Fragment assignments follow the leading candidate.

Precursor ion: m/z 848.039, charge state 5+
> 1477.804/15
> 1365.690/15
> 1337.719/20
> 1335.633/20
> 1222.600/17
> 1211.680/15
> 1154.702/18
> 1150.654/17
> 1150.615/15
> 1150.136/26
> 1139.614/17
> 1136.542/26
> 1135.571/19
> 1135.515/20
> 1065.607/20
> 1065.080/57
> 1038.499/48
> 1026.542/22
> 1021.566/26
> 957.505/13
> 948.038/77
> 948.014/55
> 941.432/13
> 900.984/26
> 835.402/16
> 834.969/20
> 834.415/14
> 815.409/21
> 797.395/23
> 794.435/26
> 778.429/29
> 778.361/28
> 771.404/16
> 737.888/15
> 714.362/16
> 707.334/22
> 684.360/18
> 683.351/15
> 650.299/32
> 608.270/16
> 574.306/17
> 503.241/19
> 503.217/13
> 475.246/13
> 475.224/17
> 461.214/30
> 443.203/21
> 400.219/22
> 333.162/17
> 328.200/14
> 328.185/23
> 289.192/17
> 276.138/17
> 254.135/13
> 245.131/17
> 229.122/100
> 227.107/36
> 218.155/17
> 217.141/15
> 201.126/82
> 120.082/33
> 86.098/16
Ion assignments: 86.098 imm L/I; 120.082 imm F; 201.126 a2; 218.155 y2; 229.122 b2; 289.192 y3; 328.185 b3; 333.162 int FQG; 400.219 y4-17; 778.429 y15^2; 834.969 y16^2; 948.014 y18^2; 1021.566 y19^2; 1065.080 y20^2; 1150.136 y22^2; 1211.680 y12
Assignment: DIVPFSELGTTPSGGGFFQGISFPEISTRPPLGSTELQAAK (90%)
Elemental formula: C192H295N47O61
Theoretical neutral mass: 4235.1427 Da
Intensity explained: 37%
Bonds covered: 11 of 40
Precursor neutral mass: 4235.159 Da
Residues the ladder does not order: D1-I2, P4-Q19, G20-I21, P24-E25, S27-R29, P30-Q38, A40-K41

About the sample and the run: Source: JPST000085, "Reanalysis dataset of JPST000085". Organism of origin: Homo sapiens. Recorded for this sample: strain: 585A1 induced pluripotent stem cell line; material: cells. Digest: trypsin. Spectra from TripleTOF 5600.